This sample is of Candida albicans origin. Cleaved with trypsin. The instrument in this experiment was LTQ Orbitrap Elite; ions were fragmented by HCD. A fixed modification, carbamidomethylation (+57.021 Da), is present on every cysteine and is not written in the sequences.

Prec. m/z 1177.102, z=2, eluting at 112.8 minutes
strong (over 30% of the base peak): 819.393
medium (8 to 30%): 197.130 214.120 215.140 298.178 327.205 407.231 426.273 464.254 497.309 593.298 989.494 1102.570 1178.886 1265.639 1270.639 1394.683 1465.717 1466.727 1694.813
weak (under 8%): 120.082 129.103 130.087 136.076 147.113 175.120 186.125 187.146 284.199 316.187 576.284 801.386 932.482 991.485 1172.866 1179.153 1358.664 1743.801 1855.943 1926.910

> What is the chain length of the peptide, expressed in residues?
Number of residues: 21.

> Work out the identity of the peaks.
147.113,y1 +K
407.231,y3 +PY
464.254,y4 +G
593.298,y5 +E
819.393,y7 +PE
932.482,y8 +I
989.494,y9 +G
1102.570,y10 +L
1265.639,y11 +Y
1394.683,y12 +E
1465.717,y13 +A
1694.813,y15 +TQ
215.140,b2 +LT
316.187,b3 +T
129.103,y1-H2O
130.087,y1-NH3
801.386,y7-H2O
197.130,b2-H2O
298.178,b3-H2O
187.146,a2
284.199,int. LGI
136.076,immonium Y
1466.727,y13 isotope

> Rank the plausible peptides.
LTTLTETQAEYLGIPEEGPYK (99%)

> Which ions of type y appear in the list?
y1, y3, y4, y5, y7, y8, y9, y10, y11, y12, y13 and y15.

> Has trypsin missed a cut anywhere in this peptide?
No site was missed.

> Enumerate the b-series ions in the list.
b2 and b3.